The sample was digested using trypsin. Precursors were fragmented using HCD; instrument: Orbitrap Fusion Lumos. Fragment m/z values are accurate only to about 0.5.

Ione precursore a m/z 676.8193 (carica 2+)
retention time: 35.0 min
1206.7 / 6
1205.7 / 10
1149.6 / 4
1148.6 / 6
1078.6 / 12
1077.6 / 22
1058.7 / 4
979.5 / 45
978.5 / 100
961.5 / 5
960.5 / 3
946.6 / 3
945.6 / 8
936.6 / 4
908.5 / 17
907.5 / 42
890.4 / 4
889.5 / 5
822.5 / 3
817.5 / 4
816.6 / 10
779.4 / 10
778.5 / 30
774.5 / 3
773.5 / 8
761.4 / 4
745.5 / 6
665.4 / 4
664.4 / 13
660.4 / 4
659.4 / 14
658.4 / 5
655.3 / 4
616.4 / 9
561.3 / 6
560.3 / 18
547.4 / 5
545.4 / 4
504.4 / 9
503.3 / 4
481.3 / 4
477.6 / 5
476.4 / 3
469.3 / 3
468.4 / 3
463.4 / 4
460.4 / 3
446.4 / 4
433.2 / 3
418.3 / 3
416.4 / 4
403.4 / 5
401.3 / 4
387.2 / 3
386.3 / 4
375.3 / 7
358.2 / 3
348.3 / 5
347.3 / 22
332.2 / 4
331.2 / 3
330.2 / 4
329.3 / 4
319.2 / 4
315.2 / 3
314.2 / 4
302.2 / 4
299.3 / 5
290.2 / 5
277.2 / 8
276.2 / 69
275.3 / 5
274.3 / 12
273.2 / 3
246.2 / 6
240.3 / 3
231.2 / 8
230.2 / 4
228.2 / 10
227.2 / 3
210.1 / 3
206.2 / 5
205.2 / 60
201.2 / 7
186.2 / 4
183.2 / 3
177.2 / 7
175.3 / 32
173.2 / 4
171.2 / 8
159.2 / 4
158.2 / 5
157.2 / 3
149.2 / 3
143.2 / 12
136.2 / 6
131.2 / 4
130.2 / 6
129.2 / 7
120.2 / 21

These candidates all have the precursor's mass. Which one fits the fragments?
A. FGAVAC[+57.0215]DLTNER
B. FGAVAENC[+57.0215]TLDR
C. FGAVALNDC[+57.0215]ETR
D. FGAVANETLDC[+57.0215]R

Best fit: B
Series b and y, matched ions: 11 for A, 15 for B, 10 for C and 12 for D.

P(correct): 99%
Matched peaks:
157.2,y1-H2O
158.2,y1-NH3
175.3,y1
177.2,a2
205.2,b2
273.2,y2-NH3
276.2,b3
290.2,y2
347.3,a4
375.3,b4
386.3,y3-NH3
403.4,y3
418.3,a5
446.4,b5
504.4,y4
547.4,a6
664.4,y5
665.4,y5+i
761.4,y6-NH3
778.5,y6
779.4,y6+i
889.5,y7-H2O
907.5,y7
908.5,y7+i
960.5,y8-H2O
961.5,y8-NH3
978.5,y8
979.5,y8+i
1077.6,y9
1078.6,y9+i
1148.6,y10
1149.6,y10+i
1205.7,y11
1206.7,y11+i